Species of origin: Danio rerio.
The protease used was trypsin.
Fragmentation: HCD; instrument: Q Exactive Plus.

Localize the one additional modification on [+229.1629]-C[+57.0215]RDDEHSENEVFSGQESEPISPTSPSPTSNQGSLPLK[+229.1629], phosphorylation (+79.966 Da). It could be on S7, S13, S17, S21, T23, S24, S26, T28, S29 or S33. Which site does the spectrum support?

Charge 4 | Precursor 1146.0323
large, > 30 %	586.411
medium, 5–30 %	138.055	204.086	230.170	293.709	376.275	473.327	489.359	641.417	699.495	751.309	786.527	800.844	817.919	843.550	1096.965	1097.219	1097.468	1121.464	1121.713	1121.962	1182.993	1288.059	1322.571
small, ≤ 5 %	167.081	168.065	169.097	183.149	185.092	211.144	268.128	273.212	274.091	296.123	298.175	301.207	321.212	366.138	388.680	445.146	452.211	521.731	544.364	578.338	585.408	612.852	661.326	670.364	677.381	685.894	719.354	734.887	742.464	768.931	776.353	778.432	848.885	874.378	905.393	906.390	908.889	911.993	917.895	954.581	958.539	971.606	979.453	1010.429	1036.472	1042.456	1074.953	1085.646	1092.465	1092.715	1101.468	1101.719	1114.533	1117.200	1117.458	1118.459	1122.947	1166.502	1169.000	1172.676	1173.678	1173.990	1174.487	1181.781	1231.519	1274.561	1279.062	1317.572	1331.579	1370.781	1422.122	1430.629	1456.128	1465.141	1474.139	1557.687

On the basis of y13^2 at 817.919 and b24^2 at 1474.139, the site that fits is S26, not S24. Evidence: y11^2 at 685.894 and y11 at 1370.781. Fits S26. Does not fit T28. Take y13^2 at 817.919, b23^2 at 1430.629 and b24^2 at 1474.139: this evidence fits S26 and not T23. It sits on S26: [+229.1629]-C[+57.0215]RDDEHSENEVFSGQESEPISPTSPS[+79.9663]PTSNQGSLPLK[+229.1629].

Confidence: very likely
Peaks accounted for:
167.081,internal SP-H2O
183.149,internal PI-CO
185.092,internal SP
211.144,internal PI
230.170,whole tag
293.709,y3^2
298.175,internal PIS
376.275,y1
388.680,b4^2
489.359,y2
521.731,b6^2
586.411,y3
661.326,b3
677.381,y11-NH3^2
685.894,y11^2
699.495,y4
751.309,b10^2
768.931,y13-H3PO4^2
776.353,b4
786.527,y5
800.844,b11^2
817.919,y13^2
843.550,y6
874.378,b12^2
905.393,b5
906.390,b5+i
908.889,b13-H2O^2
917.895,b13^2
954.581,y7-NH3
971.606,y7
1010.429,b15^2
1042.456,b6
1074.953,b16^2
1085.646,y8
1172.676,y9
1173.678,y9+i
1173.990,b18-H2O^2
1174.487,b18-NH3^2
1182.993,b18^2
1231.519,b19^2
1279.062,b20-H2O^2
1288.059,b20^2
1322.571,b21-H2O^2
1331.579,b21^2
1370.781,y11
1422.122,b23-NH3^2
1430.629,b23^2
1465.141,b24-H2O^2
1474.139,b24^2